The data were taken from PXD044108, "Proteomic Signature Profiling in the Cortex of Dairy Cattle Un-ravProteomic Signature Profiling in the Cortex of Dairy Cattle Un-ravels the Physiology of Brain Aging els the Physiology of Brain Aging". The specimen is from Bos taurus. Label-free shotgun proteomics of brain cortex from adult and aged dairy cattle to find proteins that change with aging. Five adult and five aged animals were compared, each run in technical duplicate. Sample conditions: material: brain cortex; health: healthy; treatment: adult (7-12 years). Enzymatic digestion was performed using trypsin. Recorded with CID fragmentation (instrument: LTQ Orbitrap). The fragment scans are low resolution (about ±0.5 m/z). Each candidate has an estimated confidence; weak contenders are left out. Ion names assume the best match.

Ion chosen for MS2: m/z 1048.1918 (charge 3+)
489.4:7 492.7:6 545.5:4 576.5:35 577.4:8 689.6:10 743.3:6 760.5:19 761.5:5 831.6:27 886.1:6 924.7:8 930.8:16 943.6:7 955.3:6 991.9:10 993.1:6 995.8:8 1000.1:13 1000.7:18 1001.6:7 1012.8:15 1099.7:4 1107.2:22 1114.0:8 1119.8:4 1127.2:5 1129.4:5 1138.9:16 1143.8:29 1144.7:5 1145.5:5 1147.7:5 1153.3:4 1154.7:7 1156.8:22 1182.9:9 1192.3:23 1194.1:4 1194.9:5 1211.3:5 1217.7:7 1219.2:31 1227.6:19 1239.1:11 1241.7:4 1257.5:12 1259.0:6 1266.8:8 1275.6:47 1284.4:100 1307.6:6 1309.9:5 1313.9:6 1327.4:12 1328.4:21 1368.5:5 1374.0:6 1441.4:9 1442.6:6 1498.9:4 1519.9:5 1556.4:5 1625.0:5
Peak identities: {"y4": 489.4, "y5 +S": 576.5, "y6 +I": 689.6, "y7 +A": 760.5, "y8 +A": 831.6, "y9 +V": 930.8, "y12 +LSQ": 1259.0, "y13 +D": 1374.0, "y19^2": 1000.7, "y23^2": 1194.9, "b10": 1012.8, "b11 +M": 1143.8, "b21^2": 1107.2, "b22^2 +V": 1156.8, "b23^2 +A": 1192.3, "b24^2 +A": 1227.6, "b25^2 +I": 1284.4, "b29^2": 1498.9, "y19-H2O^2": 991.9, "y28-H2O^2": 1441.4, "b13-H2O": 1309.9, "b25-H2O^2": 1275.6, "y5 iso1": 577.4, "y7 iso1": 761.5, "b11 iso1": 1144.7}
Assignment: RSYSSSSGSLMPSLESLDLSQVAAISNDLK
Confidence: 99%
PTMs: none
Error: +1.1 ppm
Matched intensity: 61%
Bonds covered: 12 of 29
Protein match: Neurofilament light polypeptide (NEFL, P02548)
Position in protein: 55-84
Neutral mass: 3141.554 Da